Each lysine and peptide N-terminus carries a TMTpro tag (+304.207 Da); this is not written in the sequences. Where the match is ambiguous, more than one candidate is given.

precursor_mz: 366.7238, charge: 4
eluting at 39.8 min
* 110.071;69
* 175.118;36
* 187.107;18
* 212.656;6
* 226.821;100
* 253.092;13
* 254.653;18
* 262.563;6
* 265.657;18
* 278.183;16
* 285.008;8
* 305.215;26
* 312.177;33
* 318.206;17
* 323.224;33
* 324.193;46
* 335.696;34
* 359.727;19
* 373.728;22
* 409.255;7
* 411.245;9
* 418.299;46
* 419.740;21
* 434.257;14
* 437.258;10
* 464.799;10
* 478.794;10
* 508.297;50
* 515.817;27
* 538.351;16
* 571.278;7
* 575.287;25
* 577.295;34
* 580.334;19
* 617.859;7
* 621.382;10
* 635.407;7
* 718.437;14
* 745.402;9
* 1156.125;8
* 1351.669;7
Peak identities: 175.118 = y1+, 508.297 = y4+, 254.653 = y4++, 621.382 = y5+, 718.437 = y6+, 409.255 = y7++, 515.817 = y9++, 434.257 = b1+, 324.193 = b3++, 373.728 = b4++, 478.794 = b6++, 580.334 = b8-NH3++, 110.071 = immonium H, 305.215 = cleaved tag
What it could be:
* EGRVPLHT(-18.01)LR: 85%
Modifications: dehydration on T8 | Elemental formula: C59[13C]7H111N19[15N]2O16 | Monoisotopic mass: 1462.8693 Da | Share of listed intensity explained: 41% | Backbone bonds with an ion: 6 of 9 | Precursor neutral mass: 1462.866 Da

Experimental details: Cleaved with trypsin. Acquired on Orbitrap Fusion Lumos.